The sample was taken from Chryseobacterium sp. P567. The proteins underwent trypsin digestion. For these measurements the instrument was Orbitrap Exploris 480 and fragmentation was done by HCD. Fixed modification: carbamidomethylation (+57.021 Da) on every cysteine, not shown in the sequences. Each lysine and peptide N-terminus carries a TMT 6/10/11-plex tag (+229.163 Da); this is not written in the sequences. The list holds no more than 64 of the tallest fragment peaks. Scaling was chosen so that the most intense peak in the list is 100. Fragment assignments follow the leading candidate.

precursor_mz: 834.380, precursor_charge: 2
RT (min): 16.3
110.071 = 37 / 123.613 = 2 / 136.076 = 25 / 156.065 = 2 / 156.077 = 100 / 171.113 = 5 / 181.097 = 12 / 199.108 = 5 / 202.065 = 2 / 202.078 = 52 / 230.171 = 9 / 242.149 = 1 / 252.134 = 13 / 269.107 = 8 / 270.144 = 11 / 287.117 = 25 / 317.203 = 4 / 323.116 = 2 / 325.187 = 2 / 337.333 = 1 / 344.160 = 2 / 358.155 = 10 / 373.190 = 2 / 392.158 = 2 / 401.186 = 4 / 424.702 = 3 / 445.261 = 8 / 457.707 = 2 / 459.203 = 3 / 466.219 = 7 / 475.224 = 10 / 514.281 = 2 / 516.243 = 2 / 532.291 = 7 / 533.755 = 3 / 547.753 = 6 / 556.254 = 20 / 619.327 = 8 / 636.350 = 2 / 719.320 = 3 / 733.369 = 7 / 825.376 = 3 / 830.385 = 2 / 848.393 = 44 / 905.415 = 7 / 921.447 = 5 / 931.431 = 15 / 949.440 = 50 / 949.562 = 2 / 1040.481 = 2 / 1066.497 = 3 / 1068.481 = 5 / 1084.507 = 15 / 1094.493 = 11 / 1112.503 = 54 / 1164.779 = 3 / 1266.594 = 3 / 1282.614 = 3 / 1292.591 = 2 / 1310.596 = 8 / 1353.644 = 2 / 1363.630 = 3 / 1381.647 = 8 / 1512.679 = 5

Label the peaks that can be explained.
y1	156.08
b8	1112.50
b7	949.44
b6	848.39
imm(H)	110.07
y2	287.12
imm(Y)	136.08
y5	556.25
a8	1084.51
b7-H2O	931.43
internal PTA-H2O	252.13
internal PT-H2O	181.10
internal PTA	270.14
b8-H2O	1094.49
y3	358.16
tag ion	230.17
b11	1381.65
b2	445.26
b10	1310.60
b4	619.33
y2-H2O	269.11
b5	733.37
b3	532.29
internal PT	199.11
b12	1512.68
a7	921.45
internal PT-CO	171.11
internal PTAM	401.19
b1	317.20
a10	1282.61
precursor-H2O^2	825.38
b11-H2O	1363.63
y4	459.20
y6	719.32
b10-H2O	1292.59
b6-H2O	830.39
a11	1353.64
b3-H2O	514.28

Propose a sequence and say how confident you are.
SQSSNDTYPTAMH, probability 0.99

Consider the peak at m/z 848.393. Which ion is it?
What appears at m/z 848.393 is b6, namely the first 6 residues (SQSSND), charge 1+.

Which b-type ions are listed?
b1, b2, b3, b4, b5, b6, b7, b8, b10, b11 and b12.

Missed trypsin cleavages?
No missed cleavages.

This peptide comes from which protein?
Fumarate hydratase class II (fumC, A0A411DP64, Chryseobacterium indologenes), residues 137 to 149; it is shared, with other genes numbering 1.